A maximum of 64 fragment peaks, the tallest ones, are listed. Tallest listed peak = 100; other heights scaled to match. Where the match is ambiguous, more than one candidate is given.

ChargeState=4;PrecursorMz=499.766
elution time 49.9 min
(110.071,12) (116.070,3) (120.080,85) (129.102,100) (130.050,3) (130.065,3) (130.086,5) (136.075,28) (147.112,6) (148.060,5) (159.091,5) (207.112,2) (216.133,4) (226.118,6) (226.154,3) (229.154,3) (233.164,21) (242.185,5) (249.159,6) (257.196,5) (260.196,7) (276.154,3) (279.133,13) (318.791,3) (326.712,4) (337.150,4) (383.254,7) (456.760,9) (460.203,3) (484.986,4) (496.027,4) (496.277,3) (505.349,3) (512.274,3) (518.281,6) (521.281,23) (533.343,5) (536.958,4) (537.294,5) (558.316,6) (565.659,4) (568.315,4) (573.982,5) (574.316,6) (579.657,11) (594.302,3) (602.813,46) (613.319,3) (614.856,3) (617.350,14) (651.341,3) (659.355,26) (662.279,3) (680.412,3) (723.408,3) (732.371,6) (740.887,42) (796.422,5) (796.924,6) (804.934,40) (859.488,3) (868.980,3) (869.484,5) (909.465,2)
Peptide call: SKEDAMKAYINKVEELK
Confidence: 90%
Modifications: none
Chemical formula: C87H146N22O29S
Calculated monoisotopic mass: 1995.0347 Da
Share of listed intensity explained: 28%
Organism: Homo sapiens
Peak assignments:
* 147.112 = y1 +K
* 260.196 = y2 +L
* 518.281 = y4 +EE
* 617.350 = y5 +V
* 859.488 = y7 +NK
* 568.315 = y9^2 +YI
* 594.302 = y15^3
* 216.133 = b2 +SK
* 460.203 = b4 +ED
* 662.279 = b6 +AM
* 129.102 = y1-H2O
* 130.086 = y1-NH3
* 242.185 = y2-H2O
* 136.075 = Imm-Y

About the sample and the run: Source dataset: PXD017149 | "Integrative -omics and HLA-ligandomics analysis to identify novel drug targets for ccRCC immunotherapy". Sampled organism(s): Homo sapiens. The sample: material: tumor tissue; clinical group: clear cell renal cell carcinoma; extract: HLA class II peptides (Tü39 and L243 immunoprecipitation). There was no protease digestion in this experiment. Instrument = LTQ Orbitrap; fragmentation = HCD.